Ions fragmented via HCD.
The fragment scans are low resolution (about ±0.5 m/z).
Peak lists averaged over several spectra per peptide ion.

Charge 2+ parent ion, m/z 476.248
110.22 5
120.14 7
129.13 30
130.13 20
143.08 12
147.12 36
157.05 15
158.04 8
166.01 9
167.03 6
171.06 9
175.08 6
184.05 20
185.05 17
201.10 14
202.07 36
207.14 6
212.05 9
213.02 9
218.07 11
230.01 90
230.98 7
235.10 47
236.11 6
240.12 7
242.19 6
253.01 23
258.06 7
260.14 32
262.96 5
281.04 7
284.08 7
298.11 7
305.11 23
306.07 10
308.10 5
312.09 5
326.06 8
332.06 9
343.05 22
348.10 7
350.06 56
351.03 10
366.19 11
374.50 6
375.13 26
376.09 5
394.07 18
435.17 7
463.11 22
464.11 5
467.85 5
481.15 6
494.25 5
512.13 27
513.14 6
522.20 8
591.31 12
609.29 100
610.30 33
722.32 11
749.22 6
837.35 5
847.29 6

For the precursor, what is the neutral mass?
Computed: 950.481 Da. Method: (m/z − 1.00728) × 2.

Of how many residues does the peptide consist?
Length: 8 residues.

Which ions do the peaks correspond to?
y5 609.29
b2 230.01
y1 147.12
a2 202.07
y5 iso1 610.30
y2 260.14
y1-18 129.13
y4 512.13
y3 375.13
y5^2 305.11
b3 343.05
y6 722.32
b2-17 213.02
b2-18 212.05
b3-17 326.06
y4 iso1 513.14
y2-18 242.19
y7 837.35
y4-18 494.25
y3 iso1 376.09

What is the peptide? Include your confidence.
NDIPHDLK
Estimated confidence: 0.99

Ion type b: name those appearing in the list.
b2 and b3.

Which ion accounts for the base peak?
The signal at m/z 609.29 corresponds to y5, namely the last 5 residues (PHDLK), charge 1+.

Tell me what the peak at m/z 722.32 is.
m/z 722.32 is identified as y6, representing the last 6 residues (IPHDLK), charge 1+.